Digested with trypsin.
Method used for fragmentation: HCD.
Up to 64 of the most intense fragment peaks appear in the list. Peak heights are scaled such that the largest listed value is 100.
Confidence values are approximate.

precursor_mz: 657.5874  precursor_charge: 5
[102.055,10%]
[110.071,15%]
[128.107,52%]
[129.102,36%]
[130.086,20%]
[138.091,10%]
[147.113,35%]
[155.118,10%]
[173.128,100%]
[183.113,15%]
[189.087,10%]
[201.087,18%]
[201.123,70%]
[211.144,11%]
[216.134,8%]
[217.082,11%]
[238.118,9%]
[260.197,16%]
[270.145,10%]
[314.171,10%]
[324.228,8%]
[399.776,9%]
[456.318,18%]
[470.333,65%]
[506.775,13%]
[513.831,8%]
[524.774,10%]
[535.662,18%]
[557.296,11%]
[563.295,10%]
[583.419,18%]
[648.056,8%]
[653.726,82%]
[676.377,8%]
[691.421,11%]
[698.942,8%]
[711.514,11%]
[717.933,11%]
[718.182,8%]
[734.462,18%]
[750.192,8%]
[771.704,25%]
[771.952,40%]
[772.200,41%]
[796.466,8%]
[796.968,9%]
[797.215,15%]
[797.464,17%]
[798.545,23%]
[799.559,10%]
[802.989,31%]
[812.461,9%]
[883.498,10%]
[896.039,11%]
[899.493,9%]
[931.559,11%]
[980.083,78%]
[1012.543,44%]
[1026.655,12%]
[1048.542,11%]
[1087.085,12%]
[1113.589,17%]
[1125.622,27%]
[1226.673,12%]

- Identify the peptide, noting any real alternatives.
  * VTSEVNRLLAELPASVHALTGVDLSKIPLIK, almost certain

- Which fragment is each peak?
  imm(E) at 102.06 | imm(H) at 110.07 | y(1)-H2O at 129.10 | y(1)-NH3 at 130.09 | y(1) at 147.11 | a(2) at 173.13 | b(2)-H2O at 183.11 | int(TS) at 189.09 | int(AE) at 201.09 | b(2) at 201.12 | int(LP) at 211.14 | int(SK) at 216.13 | int(SE) at 217.08 | y(2) at 260.20 | b(3)-H2O at 270.15 | int(LAE) at 314.17 | int(IPL) at 324.23 | y(7)^2+ at 399.78 | y(8)^2+ at 456.32 | y(4) at 470.33 | y(9)^2+ at 513.83 | y(15)^3+ at 535.66 | int(PASVHA) at 563.30 | y(5) at 583.42 | y(19)^3+ at 653.73 | y(20)^3+ at 691.42 | y(13)^2+ at 698.94 | y(6) at 711.51 | y(14)^2+ at 734.46 | y(7) at 798.55 | y(15)^2+ at 802.99 | y(17)^2+ at 896.04 | b(8) at 899.49 | y(18)^2+ at 931.56 | y(19)^2+ at 980.08 | y(9) at 1026.66

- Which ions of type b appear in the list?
  b2 and b8.

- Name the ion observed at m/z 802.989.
  m/z 802.989 represents y(15)^2+, namely the last 15 residues (HALTGVDLSKIPLIK), charge 2+.